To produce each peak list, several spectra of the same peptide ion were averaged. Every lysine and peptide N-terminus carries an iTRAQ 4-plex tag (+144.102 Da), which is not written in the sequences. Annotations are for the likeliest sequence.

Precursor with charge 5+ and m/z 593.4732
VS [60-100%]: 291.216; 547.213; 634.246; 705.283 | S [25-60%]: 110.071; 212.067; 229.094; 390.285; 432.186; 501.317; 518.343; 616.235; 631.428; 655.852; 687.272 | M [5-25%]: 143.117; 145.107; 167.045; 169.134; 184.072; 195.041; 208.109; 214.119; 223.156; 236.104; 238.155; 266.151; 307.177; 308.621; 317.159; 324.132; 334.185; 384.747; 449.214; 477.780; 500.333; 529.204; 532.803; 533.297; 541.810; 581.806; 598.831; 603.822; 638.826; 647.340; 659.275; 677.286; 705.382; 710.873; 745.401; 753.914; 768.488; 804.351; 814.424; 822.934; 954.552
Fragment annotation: y1 +K 291.216; y2 +V 390.285; y3 +Q 518.343; y4 +I 631.428; y5 +H 768.488; y5^2+ 384.747; y7 +GE 954.552; y7^2+ 477.780; y8^2+ +Q 541.810; y9^2+ +N 598.831; y10^2+ +N 655.852; y11^2+ +V 705.382; y12^2+ +P 753.914; b2 +GD 317.159; b3 +D 432.186; b4 +D 547.213; b5 +S 634.246; b6 +A 705.283; b7 +V 804.351; y3-H2O 500.333; y3-NH3 501.317; y8-H2O^2+ 532.803; y8-NH3^2+ 533.297; y10-NH3^2+ 647.340; y12-NH3^2+ 745.401; b4-H2O 529.204; b5-H2O 616.235; b6-H2O 687.272; a6 677.286; int. VN 214.119; int. NN 229.094; int. GEH 324.132; immonium H 110.071; intact tag 145.107
Shortlist:
* GDDDSAVNNNGSS[Phospho]PVNNQGEHIQVK, probability 0.80
* GDDDSAVNNNGS[Phospho]SPVNNQGEHIQVK, probability 0.20
Same sequence; the site is what is uncertain.

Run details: Sample species: Plasmodium falciparum. The data were collected using HCD fragmentation.